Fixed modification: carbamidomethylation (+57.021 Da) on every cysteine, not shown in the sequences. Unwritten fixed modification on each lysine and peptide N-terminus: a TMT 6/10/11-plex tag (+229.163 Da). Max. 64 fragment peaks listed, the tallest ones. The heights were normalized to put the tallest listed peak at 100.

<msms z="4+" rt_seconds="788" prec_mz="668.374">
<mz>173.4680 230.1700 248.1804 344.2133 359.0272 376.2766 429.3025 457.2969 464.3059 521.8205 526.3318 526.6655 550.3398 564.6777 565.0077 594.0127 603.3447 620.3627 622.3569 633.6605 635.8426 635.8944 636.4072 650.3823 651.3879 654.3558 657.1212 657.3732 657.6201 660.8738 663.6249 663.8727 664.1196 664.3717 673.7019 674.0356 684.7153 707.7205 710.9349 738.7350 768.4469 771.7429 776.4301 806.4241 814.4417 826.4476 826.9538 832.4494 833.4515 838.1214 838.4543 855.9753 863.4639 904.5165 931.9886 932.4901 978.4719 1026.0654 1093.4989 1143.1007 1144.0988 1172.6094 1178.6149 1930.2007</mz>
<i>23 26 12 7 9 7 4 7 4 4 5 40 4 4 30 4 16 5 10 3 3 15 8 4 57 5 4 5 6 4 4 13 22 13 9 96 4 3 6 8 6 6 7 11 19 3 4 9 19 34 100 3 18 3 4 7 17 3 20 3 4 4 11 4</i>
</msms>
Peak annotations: 376.2766 [y_1]; 550.3398 [y_3]; 651.3879 [y_4]; 863.4639 [y_6]; 526.6655 [y_8(3+)]; 565.0077 [y_9(3+)]; 622.3569 [y_11(3+)]; 1026.0654 [y_13(2+)]; 738.7350 [y_14(3+)]; 776.4301 [y_15(3+)]; 344.2133 [b_1]; 457.2969 [b_2]; 620.3627 [b_3]; 806.4241 [b_5]; 978.4719 [b_7]; 1093.4989 [b_8]; 904.5165 [b_10(2+)]; 603.3447 [b_10(3+)]; 674.0356 [b_12(3+)]; 707.7205 [b_13(3+)]; 429.3025 [a_2]; 663.8727 [prec-H2O(4+)]; 664.1196 [prec-NH3(4+)]; 230.1700 [whole tag]; 664.3717 [prec-NH3(4+) iso1]
Proposed peptide: NIYGEGDDKKPDTSSK
Assignment confidence: 0.99
Formula: C105[13C]16H196N24[15N]4O38
Calculated mass: 2669.4684 Da
Share of listed intensity explained: 54%
Bond coverage: 10 of 15
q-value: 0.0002
Precursor neutral mass: 2669.467 Da
Order taken from the database: G4-E5, G6-D7, P11-D12

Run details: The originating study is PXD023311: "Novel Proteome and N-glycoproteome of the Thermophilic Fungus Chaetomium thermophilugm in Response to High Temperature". The biological material was derived from Thermochaetoides thermophila. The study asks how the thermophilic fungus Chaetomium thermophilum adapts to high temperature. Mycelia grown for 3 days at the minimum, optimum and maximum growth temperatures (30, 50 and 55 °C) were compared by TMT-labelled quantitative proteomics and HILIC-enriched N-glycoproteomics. Experimental condition: strain: CGMCC 3.17990; material: mycelium; medium: CCM medium; time: 3 days growth; temperature: 30, 50 and 55 °C mixed in one TMT set; fraction: 15. Protease used: trypsin. Setup: Q Exactive Plus, HCD.